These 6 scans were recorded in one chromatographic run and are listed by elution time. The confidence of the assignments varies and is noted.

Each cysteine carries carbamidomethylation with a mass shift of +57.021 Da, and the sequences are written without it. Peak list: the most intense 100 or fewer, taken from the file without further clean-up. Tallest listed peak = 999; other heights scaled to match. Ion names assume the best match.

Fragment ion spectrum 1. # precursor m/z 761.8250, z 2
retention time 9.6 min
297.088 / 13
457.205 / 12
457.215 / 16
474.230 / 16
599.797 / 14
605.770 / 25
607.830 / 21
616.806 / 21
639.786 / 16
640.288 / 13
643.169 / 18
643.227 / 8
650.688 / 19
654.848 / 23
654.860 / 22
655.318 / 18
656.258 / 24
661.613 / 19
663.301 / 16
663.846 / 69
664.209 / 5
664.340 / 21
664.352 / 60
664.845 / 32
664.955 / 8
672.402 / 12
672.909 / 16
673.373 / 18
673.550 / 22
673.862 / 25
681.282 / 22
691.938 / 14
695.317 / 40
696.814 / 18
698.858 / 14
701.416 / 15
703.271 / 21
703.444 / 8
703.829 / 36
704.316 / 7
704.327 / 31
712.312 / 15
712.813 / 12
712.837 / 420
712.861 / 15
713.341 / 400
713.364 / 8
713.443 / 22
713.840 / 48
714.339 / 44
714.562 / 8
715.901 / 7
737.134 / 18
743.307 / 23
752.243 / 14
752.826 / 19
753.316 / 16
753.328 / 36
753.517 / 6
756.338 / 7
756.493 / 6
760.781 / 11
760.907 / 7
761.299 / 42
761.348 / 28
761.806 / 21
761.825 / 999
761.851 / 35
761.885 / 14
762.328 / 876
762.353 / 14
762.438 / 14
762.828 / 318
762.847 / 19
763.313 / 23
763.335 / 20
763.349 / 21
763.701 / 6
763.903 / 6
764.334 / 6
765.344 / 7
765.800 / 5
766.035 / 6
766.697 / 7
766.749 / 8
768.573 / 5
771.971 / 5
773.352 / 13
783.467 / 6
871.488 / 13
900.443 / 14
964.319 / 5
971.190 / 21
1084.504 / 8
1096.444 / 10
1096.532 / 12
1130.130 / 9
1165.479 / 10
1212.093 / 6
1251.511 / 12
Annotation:
1251.511  y10
704.316  y11^2+
457.215  b4
773.352  b7
1096.444  b9
297.088  y2-NH3
655.318  y11-H3PO4^2+
639.786  b11-H3PO4^2+
712.837  precursor-H3PO4^2+
753.316  precursor-NH3^2+
761.825  precursor^2+
640.288  b11-H3PO4^2+ isotope
713.341  precursor-H3PO4^2+ isotope
713.840  precursor-H3PO4^2+ 2nd isotope
714.339  precursor-H3PO4^2+ 3rd isotope
762.328  precursor^2+ isotope
762.828  precursor^2+ 2nd isotope
763.335  precursor^2+ 3rd isotope
Call: DRANSTQS(+79.97)RLS(+79.97)K, 0.85; or DRANS(+79.97)TQSRLS(+79.97)K, 0.05
These differ only in where the modification sits.

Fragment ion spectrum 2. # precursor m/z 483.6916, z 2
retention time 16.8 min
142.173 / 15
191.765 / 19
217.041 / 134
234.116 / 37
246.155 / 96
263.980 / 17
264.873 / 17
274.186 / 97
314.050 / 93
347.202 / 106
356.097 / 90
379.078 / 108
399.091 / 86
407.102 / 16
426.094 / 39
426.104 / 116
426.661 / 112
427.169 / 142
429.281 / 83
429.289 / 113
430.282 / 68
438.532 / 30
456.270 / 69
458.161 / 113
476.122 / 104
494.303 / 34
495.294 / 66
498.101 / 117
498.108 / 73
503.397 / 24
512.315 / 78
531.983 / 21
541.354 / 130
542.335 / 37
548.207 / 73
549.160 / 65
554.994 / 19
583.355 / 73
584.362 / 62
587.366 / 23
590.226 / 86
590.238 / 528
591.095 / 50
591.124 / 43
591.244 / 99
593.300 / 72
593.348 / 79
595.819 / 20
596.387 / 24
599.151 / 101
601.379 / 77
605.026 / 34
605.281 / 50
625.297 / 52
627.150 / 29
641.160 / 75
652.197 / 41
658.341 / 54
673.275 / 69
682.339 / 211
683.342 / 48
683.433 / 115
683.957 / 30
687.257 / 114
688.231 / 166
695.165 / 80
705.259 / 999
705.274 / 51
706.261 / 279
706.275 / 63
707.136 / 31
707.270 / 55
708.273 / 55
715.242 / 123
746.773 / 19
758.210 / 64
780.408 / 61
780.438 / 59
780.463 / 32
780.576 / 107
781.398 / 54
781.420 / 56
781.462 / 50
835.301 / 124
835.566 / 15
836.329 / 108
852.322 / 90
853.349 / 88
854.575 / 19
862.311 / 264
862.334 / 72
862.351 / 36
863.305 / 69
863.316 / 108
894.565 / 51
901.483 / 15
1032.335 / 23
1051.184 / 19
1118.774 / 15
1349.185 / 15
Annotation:
246.155  y2
347.202  y3
590.238  y4
705.259  y5
852.322  y6
426.661  y6^2+
687.257  y5-H2O
688.231  y5-NH3
835.301  y6-NH3
591.244  y4 isotope
706.261  y5 isotope
707.270  y5 2nd isotope
Call: NFDY(+79.97)TAR, 0.99

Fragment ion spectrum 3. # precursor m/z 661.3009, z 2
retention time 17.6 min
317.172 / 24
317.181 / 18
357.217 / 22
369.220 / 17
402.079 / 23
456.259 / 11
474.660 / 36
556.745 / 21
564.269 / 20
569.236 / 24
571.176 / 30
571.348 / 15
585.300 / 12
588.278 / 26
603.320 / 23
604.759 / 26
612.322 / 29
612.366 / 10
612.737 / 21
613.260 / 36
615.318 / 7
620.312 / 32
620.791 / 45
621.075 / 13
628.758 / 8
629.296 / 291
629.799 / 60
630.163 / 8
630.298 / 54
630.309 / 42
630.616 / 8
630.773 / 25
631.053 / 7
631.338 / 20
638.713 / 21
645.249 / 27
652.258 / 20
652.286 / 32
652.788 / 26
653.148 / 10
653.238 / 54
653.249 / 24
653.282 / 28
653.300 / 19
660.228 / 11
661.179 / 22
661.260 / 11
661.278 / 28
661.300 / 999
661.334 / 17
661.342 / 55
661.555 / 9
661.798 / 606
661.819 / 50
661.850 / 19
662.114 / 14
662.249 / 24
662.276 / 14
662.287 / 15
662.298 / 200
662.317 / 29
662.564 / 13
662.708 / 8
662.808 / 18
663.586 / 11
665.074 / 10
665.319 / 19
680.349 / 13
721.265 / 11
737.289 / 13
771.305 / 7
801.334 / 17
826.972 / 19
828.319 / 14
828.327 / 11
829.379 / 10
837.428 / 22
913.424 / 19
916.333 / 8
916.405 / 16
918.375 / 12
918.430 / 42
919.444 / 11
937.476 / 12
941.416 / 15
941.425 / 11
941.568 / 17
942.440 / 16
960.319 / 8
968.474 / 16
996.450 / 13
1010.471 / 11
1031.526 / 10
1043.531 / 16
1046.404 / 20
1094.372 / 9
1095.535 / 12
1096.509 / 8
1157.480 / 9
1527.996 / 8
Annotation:
737.289  y5
569.236  y8^2+
456.259  b4
585.300  b5
828.327  b6
941.416  b7
317.181  y3-CH4SO
1157.480  b9-H2O
913.424  a7
629.296  precursor-CH4SO^2+
652.286  precursor-H2O^2+
661.300  precursor^2+
629.799  precursor-CH4SO^2+ isotope
630.298  precursor-CH4SO^2+ 2nd isotope
652.788  precursor-H2O^2+ isotope
Call: ALRDEY(+79.97)IM(+15.99)SK, 0.90

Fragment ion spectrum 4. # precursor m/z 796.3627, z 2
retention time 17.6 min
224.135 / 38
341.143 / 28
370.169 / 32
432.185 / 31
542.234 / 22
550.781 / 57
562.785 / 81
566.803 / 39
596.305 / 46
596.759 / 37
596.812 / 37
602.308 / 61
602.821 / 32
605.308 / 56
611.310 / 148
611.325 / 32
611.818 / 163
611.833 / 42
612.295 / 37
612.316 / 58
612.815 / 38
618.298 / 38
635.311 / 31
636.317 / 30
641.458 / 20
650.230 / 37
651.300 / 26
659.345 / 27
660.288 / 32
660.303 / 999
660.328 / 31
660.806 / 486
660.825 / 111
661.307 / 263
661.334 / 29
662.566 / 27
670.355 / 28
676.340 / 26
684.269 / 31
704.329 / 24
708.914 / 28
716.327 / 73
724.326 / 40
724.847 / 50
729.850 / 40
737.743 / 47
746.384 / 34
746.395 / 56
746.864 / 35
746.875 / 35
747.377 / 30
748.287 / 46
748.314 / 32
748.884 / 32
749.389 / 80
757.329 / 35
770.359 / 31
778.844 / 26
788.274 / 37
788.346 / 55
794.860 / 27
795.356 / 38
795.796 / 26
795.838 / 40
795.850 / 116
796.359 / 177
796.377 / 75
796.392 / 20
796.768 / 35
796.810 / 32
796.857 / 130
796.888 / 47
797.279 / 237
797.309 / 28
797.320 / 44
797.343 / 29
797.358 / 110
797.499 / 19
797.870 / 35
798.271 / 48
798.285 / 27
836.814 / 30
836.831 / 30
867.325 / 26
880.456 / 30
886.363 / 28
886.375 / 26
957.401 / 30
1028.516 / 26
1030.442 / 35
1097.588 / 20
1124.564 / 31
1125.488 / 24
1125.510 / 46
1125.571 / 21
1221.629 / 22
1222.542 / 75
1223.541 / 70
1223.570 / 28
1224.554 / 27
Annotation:
542.234  y4
757.329  y6
886.363  y7
957.401  y8
1125.488  y10
1222.542  y11
660.303  y12^2+
724.326  y13^2+
370.169  b4
635.311  b7
659.345  y6-H3PO4
1124.564  y11-H3PO4
562.785  y11-H3PO4^2+
1221.629  y12-H3PO4
611.310  y12-H3PO4^2+
651.300  y12-H2O^2+
796.359  precursor^2+
611.818  y12-H3PO4^2+ isotope
612.316  y12-H3PO4^2+ 2nd isotope
612.815  y12-H3PO4^2+ 3rd isotope
660.806  y12^2+ isotope
661.307  y12^2+ 2nd isotope
1125.571  y11-H3PO4 isotope
1223.541  y11 isotope
1224.554  y11 2nd isotope
Call: GSQPPPAAESQS(+79.97)SLR, 0.50; or GSQPPPAAESQSS(+79.97)LR, 0.40; or GSQPPPAAES(+79.97)QSSLR, 0.10
These differ only in where the modification sits.

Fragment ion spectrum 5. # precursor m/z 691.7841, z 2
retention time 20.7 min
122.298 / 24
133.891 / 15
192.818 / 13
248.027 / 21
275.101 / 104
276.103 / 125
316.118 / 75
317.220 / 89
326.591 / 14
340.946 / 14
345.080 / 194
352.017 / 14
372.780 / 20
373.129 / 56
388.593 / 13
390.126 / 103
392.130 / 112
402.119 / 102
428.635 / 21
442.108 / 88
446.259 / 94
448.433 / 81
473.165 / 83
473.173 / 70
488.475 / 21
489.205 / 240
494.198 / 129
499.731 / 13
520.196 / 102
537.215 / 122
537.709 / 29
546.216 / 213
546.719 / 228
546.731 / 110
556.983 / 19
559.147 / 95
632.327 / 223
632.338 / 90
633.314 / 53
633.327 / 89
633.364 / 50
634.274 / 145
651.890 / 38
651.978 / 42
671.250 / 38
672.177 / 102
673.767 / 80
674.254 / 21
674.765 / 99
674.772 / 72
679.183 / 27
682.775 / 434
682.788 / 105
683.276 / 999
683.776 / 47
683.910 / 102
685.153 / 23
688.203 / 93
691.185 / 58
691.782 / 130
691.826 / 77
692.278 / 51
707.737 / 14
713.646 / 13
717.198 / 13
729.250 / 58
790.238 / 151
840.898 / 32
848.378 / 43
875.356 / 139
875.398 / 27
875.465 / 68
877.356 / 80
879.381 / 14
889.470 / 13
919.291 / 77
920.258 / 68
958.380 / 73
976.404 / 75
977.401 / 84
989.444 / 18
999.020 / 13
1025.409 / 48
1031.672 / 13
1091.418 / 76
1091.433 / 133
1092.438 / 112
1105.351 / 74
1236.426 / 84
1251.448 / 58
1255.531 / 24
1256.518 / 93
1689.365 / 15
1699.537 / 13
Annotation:
317.220  y3
446.259  y4
632.327  y6
875.356  y7
976.404  y8
1091.433  y9
546.216  y9^2+
958.380  y8-H2O
537.215  y9-H2O^2+
537.709  y9-NH3^2+
275.101  b2-NH3
390.126  b3-NH3
790.238  b6-H2O
919.291  b7-H2O
920.258  b7-NH3
1105.351  b9-H2O
682.775  precursor-H2O^2+
683.276  precursor-NH3^2+
691.782  precursor^2+
559.147  int. Y(+79.97)GEE
546.719  y9^2+ isotope
633.327  y6 isotope
683.776  precursor-NH3^2+ isotope
692.278  precursor^2+ isotope
977.401  y8 isotope
1092.438  y9 isotope
Call: QYDTY(+79.97)GEEGLK, 0.99

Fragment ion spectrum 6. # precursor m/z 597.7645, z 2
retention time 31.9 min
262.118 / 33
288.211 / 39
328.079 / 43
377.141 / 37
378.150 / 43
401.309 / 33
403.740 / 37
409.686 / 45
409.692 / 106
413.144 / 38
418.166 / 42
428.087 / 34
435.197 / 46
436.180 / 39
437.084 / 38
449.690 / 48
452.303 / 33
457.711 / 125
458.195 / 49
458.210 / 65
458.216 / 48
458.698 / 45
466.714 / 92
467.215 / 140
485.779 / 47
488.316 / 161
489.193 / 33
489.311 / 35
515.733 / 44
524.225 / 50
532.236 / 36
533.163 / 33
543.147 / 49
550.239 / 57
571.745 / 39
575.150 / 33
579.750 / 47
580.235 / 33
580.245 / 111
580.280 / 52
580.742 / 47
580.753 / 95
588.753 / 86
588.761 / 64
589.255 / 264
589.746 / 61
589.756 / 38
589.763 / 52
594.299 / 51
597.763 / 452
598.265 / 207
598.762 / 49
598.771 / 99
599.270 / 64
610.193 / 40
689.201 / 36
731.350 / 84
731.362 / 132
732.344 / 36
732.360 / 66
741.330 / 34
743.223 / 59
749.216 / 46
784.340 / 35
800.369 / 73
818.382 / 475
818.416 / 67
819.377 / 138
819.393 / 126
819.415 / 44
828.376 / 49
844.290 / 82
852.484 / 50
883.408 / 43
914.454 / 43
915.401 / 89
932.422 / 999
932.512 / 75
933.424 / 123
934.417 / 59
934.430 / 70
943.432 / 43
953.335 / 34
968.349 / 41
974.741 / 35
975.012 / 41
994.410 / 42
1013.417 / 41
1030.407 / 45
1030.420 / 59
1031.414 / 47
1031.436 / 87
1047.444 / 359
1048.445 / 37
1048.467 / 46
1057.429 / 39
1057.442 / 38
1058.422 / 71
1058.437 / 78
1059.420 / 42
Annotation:
488.316  y4
731.350  y5
818.382  y6
409.692  y6^2+
932.422  y7
466.714  y7^2+
1047.444  y8
524.225  y8^2+
377.141  b3
800.369  y6-H2O
915.401  y7-NH3
457.711  y7-H2O^2+
458.195  y7-NH3^2+
1030.420  y8-NH3
689.201  b5-H2O
588.761  precursor-H2O^2+
589.255  precursor-NH3^2+
597.763  precursor^2+
458.210  y7-H2O^2+ isotope
458.216  y7-H2O^2+ isotope
458.698  y7-NH3^2+ isotope
589.756  precursor-NH3^2+ isotope
598.265  precursor^2+ isotope
598.762  precursor^2+ 2nd isotope
598.771  precursor^2+ 2nd isotope
599.270  precursor^2+ 3rd isotope
732.360  y5 isotope
933.424  y7 isotope
934.430  y7 2nd isotope
1048.445  y8 isotope
Call: FDNSY(+79.97)SLLR, 0.99

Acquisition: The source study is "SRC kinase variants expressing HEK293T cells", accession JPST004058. The sample analysed here came from Homo sapiens. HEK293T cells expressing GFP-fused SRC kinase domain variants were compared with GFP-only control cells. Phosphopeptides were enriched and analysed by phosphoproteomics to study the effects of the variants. Recorded for this sample: strain: HEK293T; material: cell lysate; extract: TiO2 phosphopeptide enrichment. Protease for the digest: trypsin.